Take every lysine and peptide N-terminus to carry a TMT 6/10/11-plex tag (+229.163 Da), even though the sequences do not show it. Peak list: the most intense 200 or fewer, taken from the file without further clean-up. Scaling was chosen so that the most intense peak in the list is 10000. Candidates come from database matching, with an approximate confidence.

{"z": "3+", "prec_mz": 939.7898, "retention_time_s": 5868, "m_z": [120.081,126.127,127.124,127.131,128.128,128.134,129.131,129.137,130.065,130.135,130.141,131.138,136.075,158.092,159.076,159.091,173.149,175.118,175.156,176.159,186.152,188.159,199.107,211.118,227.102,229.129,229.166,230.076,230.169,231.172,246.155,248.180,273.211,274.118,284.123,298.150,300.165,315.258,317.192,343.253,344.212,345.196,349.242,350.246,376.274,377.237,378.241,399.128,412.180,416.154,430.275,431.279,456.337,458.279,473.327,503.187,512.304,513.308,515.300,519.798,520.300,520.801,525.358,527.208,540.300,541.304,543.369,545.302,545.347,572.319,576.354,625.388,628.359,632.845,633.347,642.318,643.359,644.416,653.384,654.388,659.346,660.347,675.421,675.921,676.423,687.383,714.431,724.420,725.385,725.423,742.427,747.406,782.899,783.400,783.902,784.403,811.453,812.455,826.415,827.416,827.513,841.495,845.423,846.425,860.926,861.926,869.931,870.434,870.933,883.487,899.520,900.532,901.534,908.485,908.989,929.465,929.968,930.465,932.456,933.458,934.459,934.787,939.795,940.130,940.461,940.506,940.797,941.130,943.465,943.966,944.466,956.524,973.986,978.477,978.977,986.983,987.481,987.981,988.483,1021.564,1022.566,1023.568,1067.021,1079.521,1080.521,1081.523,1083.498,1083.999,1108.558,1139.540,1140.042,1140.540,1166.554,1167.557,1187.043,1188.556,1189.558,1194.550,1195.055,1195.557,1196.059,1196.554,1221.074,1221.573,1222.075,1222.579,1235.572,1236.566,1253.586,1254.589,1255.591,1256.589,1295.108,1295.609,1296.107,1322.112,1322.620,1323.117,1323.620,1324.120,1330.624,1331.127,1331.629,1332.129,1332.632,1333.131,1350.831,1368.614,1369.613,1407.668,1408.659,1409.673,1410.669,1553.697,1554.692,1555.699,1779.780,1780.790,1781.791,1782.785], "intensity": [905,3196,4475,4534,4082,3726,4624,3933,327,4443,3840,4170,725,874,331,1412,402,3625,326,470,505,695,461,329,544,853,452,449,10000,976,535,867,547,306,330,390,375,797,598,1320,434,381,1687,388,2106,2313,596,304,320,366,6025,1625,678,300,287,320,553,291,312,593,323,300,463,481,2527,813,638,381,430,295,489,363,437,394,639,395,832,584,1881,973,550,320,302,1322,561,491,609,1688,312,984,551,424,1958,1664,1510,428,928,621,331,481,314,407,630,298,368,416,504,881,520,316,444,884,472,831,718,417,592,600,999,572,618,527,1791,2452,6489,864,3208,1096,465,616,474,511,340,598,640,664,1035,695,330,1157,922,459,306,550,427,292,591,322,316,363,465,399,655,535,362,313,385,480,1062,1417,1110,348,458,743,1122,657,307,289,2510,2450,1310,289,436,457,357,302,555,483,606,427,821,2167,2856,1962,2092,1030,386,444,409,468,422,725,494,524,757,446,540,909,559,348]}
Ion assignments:
ion	m/z
immonium F	120.081
tag reporter	126.127
tag reporter	127.124
tag reporter	127.131
tag reporter	128.128
tag reporter	128.134
tag reporter	129.131
tag reporter	129.137
tag reporter	130.135
tag reporter	130.141
tag reporter	131.138
immonium Y	136.075
y1-NH3	158.092
AS internal	159.076
immonium W	159.091
y1	175.118
PE-CO internal	199.107
PE internal	227.102
y2-NH3	229.129
ND internal	230.076
cleaved tag	230.169
cleaved tag iso1	231.172
y2	246.155
SW internal	274.118
PEG internal	284.123
y3-NH3	300.165
y3	317.192
a1	349.242
a1 iso1	350.246
b1	377.237
b1 iso1	378.241
PEGQ internal	412.180
WND internal	416.154
y4	430.275
y4 iso1	431.279
SWND internal	503.187
a2	512.304
a2 iso1	513.308
b7++	519.798
b7++ iso1	520.300
b7++ iso2	520.801
PEGQD internal	527.208
b2	540.300
b2 iso1	541.304
y5	545.302
a3	625.388
b9++	632.845
y6-NH3	642.318
b3	653.384
b3 iso1	654.388
y6	659.346
y6 iso1	660.347
b4	724.420
b11++	725.385
b4 iso1	725.423
b12++	782.899
b12++ iso1	783.400
b12++ iso2	783.902
b12++ iso3	784.403
b5	811.453
b5 iso1	812.455
b13++	826.415
y7-H2O	827.416
y7	845.423
y7 iso1	846.425
b14-H2O++	860.926
b14++	869.931
b14++ iso1	870.434
b14++ iso2	870.933
y8	932.456
y8 iso1	933.458
b15-H2O++	934.459
parent+++	939.795
parent+++ iso1	940.130
parent+++ iso2	940.461
parent+++ iso3	940.797
b15++	943.465
b15++ iso1	943.966
b15++ iso2	944.466
b16++	986.983
b16++ iso1	987.481
b16++ iso2	987.981
b16++ iso3	988.483
b7-NH3	1021.564
b7-NH3 iso1	1022.566
b7-NH3 iso2	1023.568
y9	1079.521
y9 iso1	1080.521
y9 iso2	1081.523
y21++	1139.540
y21++ iso1	1140.042
y21++ iso2	1140.540
y10	1166.554
y10 iso1	1167.557
b19++	1194.550
b19++ iso1	1195.055
b19++ iso2	1195.557
b19++ iso3	1196.059
y22++	1221.074
y22++ iso1	1221.573
y22++ iso2	1222.075
y22++ iso3	1222.579
y11-H2O	1235.572
y11-H2O iso1	1236.566
y11	1253.586
y11 iso1	1254.589
y11 iso2	1255.591
y11 iso3	1256.589
y12	1368.614
y12 iso1	1369.613
y14	1553.697
y14 iso1	1554.692
y14 iso2	1555.699
y16	1779.780
y16 iso1	1780.790
y16 iso2	1781.791
y16 iso3	1782.785
Proposed sequence: FYLASARPEGQDSSFSWNDLAAR, probable
Modified residues: only the fixed ones
Calculated monoisotopic mass: 2816.3721 Da
Mass error: -8.7 ppm
Bonds covered: 19 of 22
Species: Drosophila melanogaster
Stretches of unproven order: A6-R7, P8-E9, G10-Q11

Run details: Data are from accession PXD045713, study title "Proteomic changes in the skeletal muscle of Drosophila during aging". Sample origin: Drosophila melanogaster. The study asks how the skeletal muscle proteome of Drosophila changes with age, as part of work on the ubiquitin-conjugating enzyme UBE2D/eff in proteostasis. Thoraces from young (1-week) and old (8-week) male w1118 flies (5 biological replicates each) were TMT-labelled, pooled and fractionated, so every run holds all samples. Recorded for this sample: run type: fraction series; strain: w1118; material: thorax (skeletal muscle), male; mixed conditions: age 1 week and 8 weeks; fraction: 5. Peptides were generated by digestion with trypsin. Acquired on Orbitrap Fusion with HCD.